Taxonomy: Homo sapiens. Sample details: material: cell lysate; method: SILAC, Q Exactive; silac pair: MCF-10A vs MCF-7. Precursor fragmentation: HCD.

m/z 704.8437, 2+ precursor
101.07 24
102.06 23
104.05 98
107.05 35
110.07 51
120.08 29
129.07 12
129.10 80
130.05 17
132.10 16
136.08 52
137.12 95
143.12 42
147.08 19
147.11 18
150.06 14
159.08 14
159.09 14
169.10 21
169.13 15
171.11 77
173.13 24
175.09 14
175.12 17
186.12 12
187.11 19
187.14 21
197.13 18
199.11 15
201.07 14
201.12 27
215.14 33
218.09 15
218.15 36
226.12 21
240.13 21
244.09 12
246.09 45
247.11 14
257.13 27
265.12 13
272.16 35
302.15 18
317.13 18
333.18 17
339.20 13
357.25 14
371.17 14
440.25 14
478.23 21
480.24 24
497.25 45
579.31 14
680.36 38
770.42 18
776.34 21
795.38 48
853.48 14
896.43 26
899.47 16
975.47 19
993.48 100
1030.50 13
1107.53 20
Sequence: VAMNPTN(deam)TVFDAK
Assignment confidence: firm, 99%
Theoretical neutral mass: 1407.6704 Da
Bond coverage: 11 of 12
From protein: Heat shock cognate 71 kDa protein (HSPA8, P11142)
Protein's organism: Homo sapiens
Neutral mass: 1407.673 Da
Peak identities:
147.11,y1
218.15,y2
333.18,y3
480.24,y4
579.31,y5
680.36,y6
795.38,y7
896.43,y8
993.48,y9
497.25,y9++
1107.53,y10
171.11,b2
302.15,b3
129.10,y1-H2O
201.12,y2-NH3
975.47,y9-H2O
143.12,a2
317.13,internal-AMN
104.05,Imm-M
120.08,Imm-F